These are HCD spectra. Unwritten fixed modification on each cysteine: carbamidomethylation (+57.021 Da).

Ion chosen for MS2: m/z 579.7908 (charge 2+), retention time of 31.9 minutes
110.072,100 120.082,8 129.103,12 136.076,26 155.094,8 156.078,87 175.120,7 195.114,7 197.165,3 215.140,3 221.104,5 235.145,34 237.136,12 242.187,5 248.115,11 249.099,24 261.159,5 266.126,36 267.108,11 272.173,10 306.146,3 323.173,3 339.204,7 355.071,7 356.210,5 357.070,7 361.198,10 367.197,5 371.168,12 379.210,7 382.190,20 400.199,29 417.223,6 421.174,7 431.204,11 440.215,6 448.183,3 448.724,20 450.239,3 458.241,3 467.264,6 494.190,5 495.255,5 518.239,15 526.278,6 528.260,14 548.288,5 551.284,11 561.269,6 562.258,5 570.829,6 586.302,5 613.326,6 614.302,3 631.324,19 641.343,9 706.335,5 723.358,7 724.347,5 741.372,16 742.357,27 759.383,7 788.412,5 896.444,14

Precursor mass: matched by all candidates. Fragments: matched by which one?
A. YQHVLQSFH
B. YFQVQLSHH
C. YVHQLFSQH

C = YVHQLFSQH. The b and y ions that match come to 5 for A, 1 for B and 11 for C.

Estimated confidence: 0.99
Annotated peaks: imm. H (110.072) | imm. F (120.082) | imm. Y (136.076) | y1 (156.078) | a2 (235.145) | int. VH (237.136) | int. LF (261.159) | y2-H2O (266.126) | y2-NH3 (267.108) | y3 (371.168) | int. HQL (379.210) | b3-H2O (382.190) | b3 (400.199) | y7-NH3++ (440.215) | y7++ (448.724) | y4 (518.239) | int. HQLF (526.278) | b4 (528.260) | y5-NH3 (614.302) | y5 (631.324) | b5 (641.343) | y6-H2O (741.372) | y6-NH3 (742.357) | y6 (759.383) | b6 (788.412) | y7 (896.444)